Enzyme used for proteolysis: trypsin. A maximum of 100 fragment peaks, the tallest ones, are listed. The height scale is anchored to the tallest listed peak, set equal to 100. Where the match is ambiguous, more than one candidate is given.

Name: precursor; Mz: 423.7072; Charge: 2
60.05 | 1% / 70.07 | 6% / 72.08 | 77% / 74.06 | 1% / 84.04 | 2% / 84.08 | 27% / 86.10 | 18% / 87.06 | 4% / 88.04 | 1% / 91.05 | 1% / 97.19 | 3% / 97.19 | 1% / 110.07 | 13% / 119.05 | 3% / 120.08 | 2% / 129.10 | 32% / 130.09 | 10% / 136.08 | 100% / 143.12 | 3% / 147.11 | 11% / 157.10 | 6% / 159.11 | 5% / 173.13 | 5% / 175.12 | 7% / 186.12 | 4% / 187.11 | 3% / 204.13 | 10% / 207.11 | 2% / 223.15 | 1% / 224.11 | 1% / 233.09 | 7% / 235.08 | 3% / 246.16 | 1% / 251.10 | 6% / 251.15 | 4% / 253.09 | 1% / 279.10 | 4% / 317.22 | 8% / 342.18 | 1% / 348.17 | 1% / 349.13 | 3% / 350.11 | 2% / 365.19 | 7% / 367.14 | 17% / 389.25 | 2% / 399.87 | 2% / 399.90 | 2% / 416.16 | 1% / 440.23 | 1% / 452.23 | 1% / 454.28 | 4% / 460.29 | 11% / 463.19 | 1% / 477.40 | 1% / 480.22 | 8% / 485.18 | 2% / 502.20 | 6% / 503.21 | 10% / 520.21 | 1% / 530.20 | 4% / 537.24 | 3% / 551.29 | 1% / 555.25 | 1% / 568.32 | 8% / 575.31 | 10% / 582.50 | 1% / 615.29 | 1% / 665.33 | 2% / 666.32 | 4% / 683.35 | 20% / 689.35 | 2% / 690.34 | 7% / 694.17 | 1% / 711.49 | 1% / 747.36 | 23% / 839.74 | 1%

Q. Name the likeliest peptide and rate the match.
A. HLNDGYK - 98%

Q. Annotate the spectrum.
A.
  147.11 y1
  251.15 b2
  365.19 b3
  480.22 b4
  537.24 b5
  129.10 y1-H2O
  130.09 y1-NH3
  348.17 b3-NH3
  463.19 b4-NH3
  520.21 b5-NH3
  223.15 a2
  452.23 a4
  84.08 imm K-NH3
  86.10 imm L/I
  87.06 imm N
  88.04 imm D
  110.07 imm H
  136.08 imm Y
Looks chimeric with: VGDDATLR, 2+, precursor 423.72. Ions: b2 157.10, y1 175.12, y3 389.25, y4 460.29, y5 575.31, y6 690.34, y7 747.36